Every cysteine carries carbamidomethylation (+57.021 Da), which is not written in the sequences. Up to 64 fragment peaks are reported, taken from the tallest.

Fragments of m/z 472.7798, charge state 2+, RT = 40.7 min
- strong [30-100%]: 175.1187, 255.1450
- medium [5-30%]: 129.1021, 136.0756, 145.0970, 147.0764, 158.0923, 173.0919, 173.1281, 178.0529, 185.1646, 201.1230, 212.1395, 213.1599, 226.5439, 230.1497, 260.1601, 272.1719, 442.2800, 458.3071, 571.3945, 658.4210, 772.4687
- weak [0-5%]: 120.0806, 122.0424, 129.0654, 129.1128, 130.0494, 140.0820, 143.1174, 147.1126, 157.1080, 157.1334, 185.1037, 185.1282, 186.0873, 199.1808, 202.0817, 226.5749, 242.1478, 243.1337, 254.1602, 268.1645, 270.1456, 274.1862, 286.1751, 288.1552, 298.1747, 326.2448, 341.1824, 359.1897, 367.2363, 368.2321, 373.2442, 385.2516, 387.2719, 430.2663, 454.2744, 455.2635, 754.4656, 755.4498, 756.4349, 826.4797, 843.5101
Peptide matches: {"TANSLALVR": "99%"}
Formula: C40H73N13O13
Theoretical neutral mass: 943.5451 Da
Precursor error: -0.0 ppm
Source protein: Adenylosuccinate lyase (CBS1_07500, A0ABX5QSZ3)
Precursor neutral mass: 943.545 Da
Specificity: one end was not made by the enzyme
Residues whose order the peaks leave open: none
Labelled peaks:
imm. R	129.1128
a2	145.0970
y1-H2O	157.1080
y1-NH3	158.0923
b2	173.0919
y1	175.1187
y2	274.1862
y3	387.2719
y4	458.3071
y5	571.3945
y6	658.4210
y7-H2O	754.4656
y7-NH3	755.4498
y7	772.4687
y8-NH3	826.4797
y8	843.5101

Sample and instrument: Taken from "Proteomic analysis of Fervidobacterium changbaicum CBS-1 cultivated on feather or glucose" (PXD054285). Sample origin: Fervidobacterium changbaicum. Recorded for this sample: strain: CBS-1; genome: CP026721. The peptides result from digestion with trypsin. Instrument for these spectra: Orbitrap Exploris 480.